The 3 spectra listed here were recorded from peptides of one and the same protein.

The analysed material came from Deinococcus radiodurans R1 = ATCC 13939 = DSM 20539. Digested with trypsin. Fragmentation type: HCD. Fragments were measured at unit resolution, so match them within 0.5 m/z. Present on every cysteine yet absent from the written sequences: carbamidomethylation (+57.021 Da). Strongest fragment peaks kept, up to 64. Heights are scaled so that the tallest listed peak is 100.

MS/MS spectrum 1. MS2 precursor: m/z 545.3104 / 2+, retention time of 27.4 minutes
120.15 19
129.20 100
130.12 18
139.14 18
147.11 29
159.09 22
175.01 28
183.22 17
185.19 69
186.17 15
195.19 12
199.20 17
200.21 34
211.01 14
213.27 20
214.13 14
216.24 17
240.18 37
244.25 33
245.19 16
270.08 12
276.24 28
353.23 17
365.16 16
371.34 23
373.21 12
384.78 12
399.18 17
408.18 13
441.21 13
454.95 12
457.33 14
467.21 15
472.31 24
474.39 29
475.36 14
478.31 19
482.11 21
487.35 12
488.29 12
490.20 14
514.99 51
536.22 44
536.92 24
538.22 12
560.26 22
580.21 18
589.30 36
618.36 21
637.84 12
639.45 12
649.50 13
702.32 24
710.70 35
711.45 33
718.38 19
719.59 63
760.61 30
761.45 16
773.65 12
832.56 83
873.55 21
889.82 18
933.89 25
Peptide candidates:
- EKLTQTLEK: fairly confident
Marked peaks:
120.15 19 unknown
129.20 100 y1-H2O
130.12 18 unknown
139.14 18 unknown
147.11 29 y1
159.09 22 unknown
175.01 28 unknown
183.22 17 unknown
185.19 69 unknown
186.17 15 unknown
195.19 12 unknown
199.20 17 unknown
200.21 34 unknown
211.01 14 unknown
213.27 20 unknown
214.13 14 unknown
216.24 17 unknown
240.18 37 b2-H2O
244.25 33 unknown
245.19 16 unknown
270.08 12 unknown
276.24 28 y2
353.23 17 b3-H2O
365.16 16 unknown
371.34 23 b3
373.21 12 unknown
384.78 12 unknown
399.18 17 unknown
408.18 13 unknown
441.21 13 unknown
454.95 12 unknown
457.33 14 unknown
467.21 15 unknown
472.31 24 unknown
474.39 29 unknown
475.36 14 unknown
478.31 19 unknown
482.11 21 unknown
487.35 12 unknown
488.29 12 unknown
490.20 14 unknown
514.99 51 unknown
536.22 44 precursor-H2O++
536.92 24 unknown
538.22 12 unknown
560.26 22 unknown
580.21 18 unknown
589.30 36 unknown
618.36 21 y5
637.84 12 unknown
639.45 12 unknown
649.50 13 unknown
702.32 24 unknown
710.70 35 unknown
711.45 33 unknown
718.38 19 unknown
719.59 63 y6
760.61 30 unknown
761.45 16 unknown
773.65 12 unknown
832.56 83 y7
873.55 21 unknown
889.82 18 unknown
933.89 25 unknown

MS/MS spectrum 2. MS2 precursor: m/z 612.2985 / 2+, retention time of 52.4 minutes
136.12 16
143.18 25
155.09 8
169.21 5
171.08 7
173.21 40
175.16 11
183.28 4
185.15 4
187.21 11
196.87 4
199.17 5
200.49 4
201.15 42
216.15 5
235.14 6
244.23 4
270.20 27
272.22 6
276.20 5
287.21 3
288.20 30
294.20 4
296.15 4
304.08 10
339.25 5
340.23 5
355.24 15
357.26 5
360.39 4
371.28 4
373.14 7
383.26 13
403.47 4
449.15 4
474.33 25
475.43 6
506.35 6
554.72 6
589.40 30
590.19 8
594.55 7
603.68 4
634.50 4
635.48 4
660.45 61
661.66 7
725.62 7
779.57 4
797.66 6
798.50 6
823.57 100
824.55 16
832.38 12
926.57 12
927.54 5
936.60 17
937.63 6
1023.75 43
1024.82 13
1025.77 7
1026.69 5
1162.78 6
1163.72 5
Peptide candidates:
- AESLYADAVER: confident
Marked peaks:
136.12 16 Imm-Y
143.18 25 unknown
155.09 8 unknown
169.21 5 unknown
171.08 7 unknown
173.21 40 a2
175.16 11 y1
183.28 4 b2-H2O
185.15 4 unknown
187.21 11 unknown
196.87 4 unknown
199.17 5 unknown
200.49 4 unknown
201.15 42 b2
216.15 5 unknown
235.14 6 unknown
244.23 4 unknown
270.20 27 b3-H2O
272.22 6 unknown
276.20 5 unknown
287.21 3 y2-NH3
288.20 30 b3
294.20 4 unknown
296.15 4 unknown
304.08 10 y2
339.25 5 unknown
340.23 5 unknown
355.24 15 unknown
357.26 5 unknown
360.39 4 unknown
371.28 4 unknown
373.14 7 unknown
383.26 13 b4-H2O
403.47 4 unknown
449.15 4 unknown
474.33 25 y4
475.43 6 y4 isotope
506.35 6 unknown
554.72 6 unknown
589.40 30 y5
590.19 8 unknown
594.55 7 unknown
603.68 4 unknown
634.50 4 unknown
635.48 4 b6
660.45 61 y6
661.66 7 unknown
725.62 7 unknown
779.57 4 unknown
797.66 6 unknown
798.50 6 unknown
823.57 100 y7
824.55 16 y7 isotope
832.38 12 unknown
926.57 12 unknown
927.54 5 unknown
936.60 17 y8
937.63 6 y8 isotope
1023.75 43 y9
1024.82 13 y9 isotope
1025.77 7 unknown
1026.69 5 unknown
1162.78 6 unknown
1163.72 5 unknown

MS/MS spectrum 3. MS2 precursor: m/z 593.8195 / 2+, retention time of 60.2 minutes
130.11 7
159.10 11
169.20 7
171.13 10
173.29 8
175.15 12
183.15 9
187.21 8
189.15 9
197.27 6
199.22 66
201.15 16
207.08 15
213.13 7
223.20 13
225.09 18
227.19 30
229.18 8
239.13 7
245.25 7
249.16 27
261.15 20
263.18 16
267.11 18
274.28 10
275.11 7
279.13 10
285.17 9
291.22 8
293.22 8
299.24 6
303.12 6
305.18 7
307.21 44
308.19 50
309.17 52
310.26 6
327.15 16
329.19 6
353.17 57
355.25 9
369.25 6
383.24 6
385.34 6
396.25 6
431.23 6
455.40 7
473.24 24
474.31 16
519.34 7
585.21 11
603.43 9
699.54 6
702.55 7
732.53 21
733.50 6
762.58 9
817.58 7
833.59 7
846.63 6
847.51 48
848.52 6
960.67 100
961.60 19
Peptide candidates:
- LILDEEAEVR: confident
Marked peaks:
130.11 7 unknown
159.10 11 unknown
169.20 7 unknown
171.13 10 unknown
173.29 8 unknown
175.15 12 y1
183.15 9 unknown
187.21 8 unknown
189.15 9 unknown
197.27 6 unknown
199.22 66 a2
201.15 16 unknown
207.08 15 unknown
213.13 7 unknown
223.20 13 unknown
225.09 18 unknown
227.19 30 b2
229.18 8 unknown
239.13 7 unknown
245.25 7 unknown
249.16 27 unknown
261.15 20 unknown
263.18 16 unknown
267.11 18 unknown
274.28 10 y2
275.11 7 unknown
279.13 10 unknown
285.17 9 unknown
291.22 8 unknown
293.22 8 unknown
299.24 6 unknown
303.12 6 unknown
305.18 7 unknown
307.21 44 unknown
308.19 50 unknown
309.17 52 unknown
310.26 6 unknown
327.15 16 unknown
329.19 6 unknown
353.17 57 unknown
355.25 9 unknown
369.25 6 unknown
383.24 6 unknown
385.34 6 y3-H2O
396.25 6 unknown
431.23 6 unknown
455.40 7 b4
473.24 24 unknown
474.31 16 unknown
519.34 7 unknown
585.21 11 precursor-H2O++
603.43 9 y5
699.54 6 unknown
702.55 7 unknown
732.53 21 y6
733.50 6 y6 isotope
762.58 9 unknown
817.58 7 unknown
833.59 7 unknown
846.63 6 unknown
847.51 48 y7
848.52 6 y7 isotope
960.67 100 y8
961.60 19 y8 isotope

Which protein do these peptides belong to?
Endonuclease MutS2 (mutS2, Q9RSZ3).

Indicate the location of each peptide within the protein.
EKLTQTLEK (168-176), LILDEEAEVR (236-245), AESLYADAVER (567-577).

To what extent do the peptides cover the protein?
30/766 residues (4%).